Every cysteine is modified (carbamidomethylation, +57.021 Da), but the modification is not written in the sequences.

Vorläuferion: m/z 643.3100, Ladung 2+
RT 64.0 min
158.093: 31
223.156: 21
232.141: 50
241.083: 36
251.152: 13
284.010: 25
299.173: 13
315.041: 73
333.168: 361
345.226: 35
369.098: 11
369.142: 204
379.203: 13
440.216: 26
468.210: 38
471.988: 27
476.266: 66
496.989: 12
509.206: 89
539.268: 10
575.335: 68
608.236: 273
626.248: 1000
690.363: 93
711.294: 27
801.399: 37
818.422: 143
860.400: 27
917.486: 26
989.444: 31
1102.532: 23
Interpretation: (pyro)-QEQVQDVMLGR
Confidence: 0.90
Mods: cyclisation to pyroglutamate on the N-terminus
Theoretical neutral mass: 1284.6132 Da
Precursor error: -6.1 ppm
Observed mass: 1284.605 Da
Annotation:
369.142  b_3
818.422  y_7
690.363  y_6
575.335  y_5
476.266  y_4
232.141  y_2
468.210  b_4
801.399  y_7-NH3
241.083  b_2
345.226  y_3
158.093  y_1-NH3
711.294  b_6
917.486  y_8
440.216  a_4

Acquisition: Taxon: Homo sapiens. The protease used was trypsin. Peptides were fragmented with HCD.